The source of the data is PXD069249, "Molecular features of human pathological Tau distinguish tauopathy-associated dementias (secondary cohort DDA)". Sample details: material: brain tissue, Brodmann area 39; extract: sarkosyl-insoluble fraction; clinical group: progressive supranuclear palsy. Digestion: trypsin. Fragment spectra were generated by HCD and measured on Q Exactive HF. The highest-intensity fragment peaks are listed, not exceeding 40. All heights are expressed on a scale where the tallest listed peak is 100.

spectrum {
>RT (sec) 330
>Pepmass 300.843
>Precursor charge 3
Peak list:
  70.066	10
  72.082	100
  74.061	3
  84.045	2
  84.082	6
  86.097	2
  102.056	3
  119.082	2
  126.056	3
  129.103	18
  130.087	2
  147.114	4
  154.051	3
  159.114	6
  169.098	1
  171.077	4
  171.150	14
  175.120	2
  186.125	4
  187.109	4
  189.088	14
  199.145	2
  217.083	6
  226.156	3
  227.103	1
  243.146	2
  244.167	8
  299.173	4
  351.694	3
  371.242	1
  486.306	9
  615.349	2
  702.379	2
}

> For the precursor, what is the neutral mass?
Evaluating 3 × (m/z − 1.00728) gives 899.507 Da.

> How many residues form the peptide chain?
9 residues.

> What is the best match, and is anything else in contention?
{"VVSEGGKPK": "confident, 99%"}

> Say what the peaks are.
y1 = 147.114; y1^2 = 74.061; y2 = 244.167; y5 = 486.306; y6 = 615.349; y7 = 702.379; y7^2 = 351.694; b2 = 199.145; y1-H2O = 129.103; y1-NH3 = 130.087; y2-H2O = 226.156; y6-H2O^2 = 299.173; a2 = 171.150; internal VS-CO = 159.114; internal VS-H2O = 169.098; internal GK = 186.125; internal VS = 187.109; internal SE-CO = 189.088; internal SE = 217.083; internal GGK = 243.146; immonium P = 70.066; immonium V = 72.082; immonium E-H2O = 84.045; immonium K-NH3 = 84.082; immonium E = 102.056

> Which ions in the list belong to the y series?
y1, y2, y5, y6 and y7.

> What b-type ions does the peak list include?
b2.

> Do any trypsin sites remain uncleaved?
No.

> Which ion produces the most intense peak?
The signal at m/z 72.082 corresponds to immonium V, namely the immonium ion of valine.